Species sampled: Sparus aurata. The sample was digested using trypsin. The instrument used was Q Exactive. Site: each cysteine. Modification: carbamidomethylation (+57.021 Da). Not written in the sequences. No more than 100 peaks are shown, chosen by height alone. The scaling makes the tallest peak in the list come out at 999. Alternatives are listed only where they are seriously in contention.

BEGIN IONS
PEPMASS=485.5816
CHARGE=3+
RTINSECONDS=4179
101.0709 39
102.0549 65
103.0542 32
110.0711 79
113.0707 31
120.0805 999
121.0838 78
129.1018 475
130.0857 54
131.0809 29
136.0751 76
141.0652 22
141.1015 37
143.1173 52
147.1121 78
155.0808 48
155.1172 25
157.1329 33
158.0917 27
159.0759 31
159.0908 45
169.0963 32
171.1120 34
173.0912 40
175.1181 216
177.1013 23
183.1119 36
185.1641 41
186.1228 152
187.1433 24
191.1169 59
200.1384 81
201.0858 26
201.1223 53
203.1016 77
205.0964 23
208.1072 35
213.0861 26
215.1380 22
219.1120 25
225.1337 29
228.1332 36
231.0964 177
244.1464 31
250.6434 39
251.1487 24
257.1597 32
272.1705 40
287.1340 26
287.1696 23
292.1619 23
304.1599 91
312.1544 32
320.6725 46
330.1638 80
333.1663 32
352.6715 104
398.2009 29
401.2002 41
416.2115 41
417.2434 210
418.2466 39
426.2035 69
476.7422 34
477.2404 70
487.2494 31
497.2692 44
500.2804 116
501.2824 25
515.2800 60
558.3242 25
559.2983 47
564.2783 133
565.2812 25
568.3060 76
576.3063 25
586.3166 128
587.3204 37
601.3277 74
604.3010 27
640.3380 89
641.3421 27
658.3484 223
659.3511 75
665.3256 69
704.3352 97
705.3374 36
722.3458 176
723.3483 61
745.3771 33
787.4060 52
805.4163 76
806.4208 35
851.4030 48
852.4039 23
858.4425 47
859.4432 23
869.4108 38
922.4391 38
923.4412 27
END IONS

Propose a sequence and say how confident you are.
GKTEVAFGTM[Oxidation]LER
ID confidence: 0.99

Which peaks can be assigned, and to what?
y1+ +R at 175.12, y2+ +E at 304.16, y3+ +L at 417.24, y4+ +M[Oxidation] at 564.28, y5+ +T at 665.33, y5++ at 333.17, y6+ +G at 722.35, y7+ +F at 869.41, b2+ +GK at 186.12, b3+ +T at 287.17, b4+ +E at 416.21, b5+ +V at 515.28, b6+ +A at 586.32, y1-NH3+ at 158.09, y2-NH3+ at 287.13, y4-CH4SO+ at 500.28, y5-CH4SO+ at 601.33, y6-CH4SO+ at 658.35, y6-H2O+ at 704.34, y6-H2O++ at 352.67, y7-CH4SO+ at 805.42, y7-H2O+ at 851.40, y7-H2O++ at 426.20, y8-H2O+ at 922.44, b2-NH3+ at 169.10, b4-H2O+ at 398.20, b5-H2O+ at 497.27, b6-H2O+ at 568.31, a6+ at 558.32, int. GT-CO at 131.08, int. GT-H2O at 141.07, int. VA-CO at 143.12, int. GT at 159.08, int. VA at 171.11, int. FG-CO at 177.10, int. AF-CO at 191.12, int. TE-CO at 203.10, int. FG at 205.10, int. TE-H2O at 213.09, int. AF at 219.11, int. TE at 231.10, int. TEV-H2O at 312.15, int. TEV at 330.16, int. TEVA at 401.20, imm E at 102.05, imm F at 120.08, imm F isotope at 121.08, y3+ isotope at 418.25, y4-CH4SO+ isotope at 501.28, y4+ isotope at 565.28, b6+ isotope at 587.32, y6-CH4SO+ isotope at 659.35, y6-H2O+ isotope at 705.34, y6+ isotope at 723.35, y7-CH4SO+ isotope at 806.42, y7-H2O+ isotope at 852.40, y8-H2O+ isotope at 923.44

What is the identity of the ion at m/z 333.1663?
The ion at m/z 333.1663 is y5++, corresponding to the last 5 residues (TMLER), charge 2+.